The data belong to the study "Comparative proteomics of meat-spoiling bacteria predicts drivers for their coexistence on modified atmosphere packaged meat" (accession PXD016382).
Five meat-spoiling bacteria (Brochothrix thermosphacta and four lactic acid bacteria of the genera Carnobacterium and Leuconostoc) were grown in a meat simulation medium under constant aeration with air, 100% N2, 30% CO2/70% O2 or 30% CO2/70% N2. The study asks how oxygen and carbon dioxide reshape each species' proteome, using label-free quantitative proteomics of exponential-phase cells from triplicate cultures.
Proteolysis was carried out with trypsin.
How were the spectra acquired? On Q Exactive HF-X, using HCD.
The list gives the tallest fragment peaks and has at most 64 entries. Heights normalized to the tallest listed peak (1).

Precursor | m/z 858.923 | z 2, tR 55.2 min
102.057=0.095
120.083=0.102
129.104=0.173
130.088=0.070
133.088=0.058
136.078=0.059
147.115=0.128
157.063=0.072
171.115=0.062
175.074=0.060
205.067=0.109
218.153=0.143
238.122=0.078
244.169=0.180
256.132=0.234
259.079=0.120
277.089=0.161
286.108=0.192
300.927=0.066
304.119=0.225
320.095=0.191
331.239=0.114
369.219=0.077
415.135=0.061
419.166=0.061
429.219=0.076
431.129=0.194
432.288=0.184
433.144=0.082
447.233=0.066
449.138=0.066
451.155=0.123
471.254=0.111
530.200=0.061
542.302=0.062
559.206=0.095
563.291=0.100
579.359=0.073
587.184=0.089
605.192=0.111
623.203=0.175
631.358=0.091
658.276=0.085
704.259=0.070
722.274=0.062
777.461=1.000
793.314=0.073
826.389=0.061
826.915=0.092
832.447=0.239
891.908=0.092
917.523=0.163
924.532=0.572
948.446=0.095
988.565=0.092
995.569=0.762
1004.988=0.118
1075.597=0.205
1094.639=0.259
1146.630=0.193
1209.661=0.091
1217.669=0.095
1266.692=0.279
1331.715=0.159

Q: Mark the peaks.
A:
Imm-E 102.057
Imm-F 120.083
y1-18 129.104
y1-17 130.088
y1 147.115
b2-18 157.063
internal VA 171.115
b2 175.074
internal M[Oxidation]G 205.067
y2 218.153
internal EM[Oxidation]-18 259.079
internal EM[Oxidation] 277.089
b3-18 286.108
b3 304.119
internal M[Oxidation]GD 320.095
y3 331.239
internal M[Oxidation]GDV 419.166
y4 432.288
b4-18 433.144
internal PTFT 447.233
internal EM[Oxidation]GD 449.138
b4 451.155
b6-64 559.206
y5 579.359
b6-18 605.192
b6 623.203
internal PTFTLA 631.358
b7-64 658.276
b7-18 704.259
b7 722.274
y7 777.461
b8 793.314
y8 924.532
y9 995.569
y10 1094.639
y11 1209.661
y12 1266.692

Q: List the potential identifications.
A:
  SSEM[Oxidation]GDVAFPTFTLAK: 0.99

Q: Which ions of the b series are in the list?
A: b2, b3, b4, b6, b7 and b8.